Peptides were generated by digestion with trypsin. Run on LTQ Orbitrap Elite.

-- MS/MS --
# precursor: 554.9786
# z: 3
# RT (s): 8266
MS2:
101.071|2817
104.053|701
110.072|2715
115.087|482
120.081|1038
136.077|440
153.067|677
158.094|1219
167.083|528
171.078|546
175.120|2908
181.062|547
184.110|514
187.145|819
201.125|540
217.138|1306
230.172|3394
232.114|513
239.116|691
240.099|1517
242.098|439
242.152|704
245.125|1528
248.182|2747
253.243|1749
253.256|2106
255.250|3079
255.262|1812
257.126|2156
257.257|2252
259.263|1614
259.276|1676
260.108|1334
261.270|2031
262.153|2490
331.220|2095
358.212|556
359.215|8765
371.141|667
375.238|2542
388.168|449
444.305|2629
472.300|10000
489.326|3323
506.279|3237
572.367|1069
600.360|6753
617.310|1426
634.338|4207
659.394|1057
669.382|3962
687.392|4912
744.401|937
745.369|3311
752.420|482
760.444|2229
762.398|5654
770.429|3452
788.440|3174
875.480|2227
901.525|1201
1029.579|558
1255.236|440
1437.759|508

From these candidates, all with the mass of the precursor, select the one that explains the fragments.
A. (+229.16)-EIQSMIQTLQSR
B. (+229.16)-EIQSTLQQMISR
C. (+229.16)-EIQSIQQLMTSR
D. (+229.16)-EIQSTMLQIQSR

B - (+229.16)-EIQSTLQQMISR. Matches among the b and y ions: 6 for A, 14 for B, 6 for C and 8 for D.

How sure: 99%
Peak identities:
- 472.300: b2
- 359.215: b1
- 600.360: b3
- 762.398: y6
- 687.392: b4
- 634.338: y5
- 669.382: b4-H2O
- 770.429: b5-H2O
- 230.172: intact tag
- 745.369: y6-NH3
- 506.279: y4
- 788.440: b5
- 175.120: y1
- 101.071: Imm-Q
- 444.305: a2
- 375.238: y3
- 262.153: y2
- 760.444: a5
- 875.480: y7
- 257.126: internal QQ
- 331.220: a1
- 245.125: y2-NH3
- 617.310: y5-NH3
- 260.108: internal QM
- 158.094: y1-NH3
- 901.525: b6
- 572.367: a3
- 659.394: a4
- 242.152: internal IQ
- 104.053: Imm-M
- 1029.579: b7
- 358.212: y3-NH3
- 201.125: internal IS
- 232.114: internal QM-CO
- 388.168: internal QQM